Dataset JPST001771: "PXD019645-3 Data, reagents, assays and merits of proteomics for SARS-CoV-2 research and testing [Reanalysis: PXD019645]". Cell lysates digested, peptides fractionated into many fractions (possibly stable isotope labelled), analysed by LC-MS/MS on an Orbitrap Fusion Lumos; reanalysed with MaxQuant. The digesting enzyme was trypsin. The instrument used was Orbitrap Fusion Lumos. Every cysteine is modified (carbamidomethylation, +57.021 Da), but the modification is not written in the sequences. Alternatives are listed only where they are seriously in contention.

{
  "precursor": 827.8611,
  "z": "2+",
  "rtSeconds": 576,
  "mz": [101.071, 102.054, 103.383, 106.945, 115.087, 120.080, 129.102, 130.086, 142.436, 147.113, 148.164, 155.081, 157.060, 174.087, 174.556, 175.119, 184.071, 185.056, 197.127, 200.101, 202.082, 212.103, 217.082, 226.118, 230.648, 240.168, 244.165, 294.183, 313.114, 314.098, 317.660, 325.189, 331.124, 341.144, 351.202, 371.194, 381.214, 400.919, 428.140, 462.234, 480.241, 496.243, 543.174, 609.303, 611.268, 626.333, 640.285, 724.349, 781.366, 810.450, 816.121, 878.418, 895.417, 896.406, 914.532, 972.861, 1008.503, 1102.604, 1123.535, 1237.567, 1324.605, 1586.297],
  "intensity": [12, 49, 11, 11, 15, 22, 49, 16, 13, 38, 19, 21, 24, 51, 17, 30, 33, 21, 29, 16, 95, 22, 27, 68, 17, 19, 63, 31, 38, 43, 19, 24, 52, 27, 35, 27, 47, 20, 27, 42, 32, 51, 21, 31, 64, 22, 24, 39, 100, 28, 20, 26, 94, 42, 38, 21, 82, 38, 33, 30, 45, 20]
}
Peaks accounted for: 147.11 -> y1+ | 294.18 -> y2+ | 381.21 -> y3+ | 496.24 -> y4+ | 611.27 -> y5+ | 724.35 -> y6+ | 781.37 -> y7+ | 895.42 -> y8+ | 1008.50 -> y9+ | 1123.54 -> y10+ | 1237.57 -> y11+ | 1324.61 -> y12+ | 202.08 -> b2+ | 331.12 -> b3+ | 129.10 -> y1-H2O+ | 130.09 -> y1-NH3+ | 184.07 -> b2-H2O+ | 185.06 -> b2-NH3+ | 313.11 -> b3-H2O+ | 314.10 -> b3-NH3+ | 174.09 -> a2+ | 217.08 -> int(SE) | 102.05 -> E immonium | 120.08 -> F immonium
Best hit: NSESNDLNGLDDSFK 0.99
Modified residues: none | Molecular formula: C67H103N19O30 | Calculated monoisotopic mass: 1653.7118 Da | Explained intensity: 54% | Cleavages seen: 13 of 14 | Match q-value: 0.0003 | Measured neutral mass: 1653.708 Da | Residues whose order the peaks leave open: N1-S2